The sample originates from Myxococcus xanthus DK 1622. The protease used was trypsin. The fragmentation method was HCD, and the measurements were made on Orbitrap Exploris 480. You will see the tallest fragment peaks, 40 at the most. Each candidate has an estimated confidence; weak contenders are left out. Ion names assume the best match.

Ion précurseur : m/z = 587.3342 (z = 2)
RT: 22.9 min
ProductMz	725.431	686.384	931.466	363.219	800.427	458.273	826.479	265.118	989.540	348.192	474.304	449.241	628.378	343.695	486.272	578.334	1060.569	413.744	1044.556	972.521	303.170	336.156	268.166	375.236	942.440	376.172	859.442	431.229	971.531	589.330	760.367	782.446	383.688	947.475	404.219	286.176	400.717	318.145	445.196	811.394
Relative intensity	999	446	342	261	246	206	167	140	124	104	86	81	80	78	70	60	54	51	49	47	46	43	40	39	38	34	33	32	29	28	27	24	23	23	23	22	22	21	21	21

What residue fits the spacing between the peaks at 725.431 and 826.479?
Delta = 101.048; match: threonine (T) (residue mass 101.048).

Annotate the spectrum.
458.273 is y(4), 628.378 is y(6) +GI, 725.431 is y(7) +P, 363.219 is y(7) 2+, 826.479 is y(8) +T, 413.744 is y(8) 2+, 989.540 is y(9) +Y, 348.192 is b(3) +LAY, 449.241 is b(4) +T, 971.531 is y(9)-H2O, 972.521 is y(9)-NH3, 486.272 is y(9)-H2O 2+, 431.229 is b(4)-H2O, 578.334 is precursor-H2O 2+, 265.118 is internal YT, 268.166 is internal PGI, 318.145 is internal AYT-H2O, 336.156 is internal AYT

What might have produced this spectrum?
LAYTPGIPVSR
Probability: 0.99

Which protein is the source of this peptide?
histidine kinase (MXAN_0612, Q1DEP3), residues 108 to 118.

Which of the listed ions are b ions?
b3 and b4.

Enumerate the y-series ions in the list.
y4, y6, y7, y8 and y9.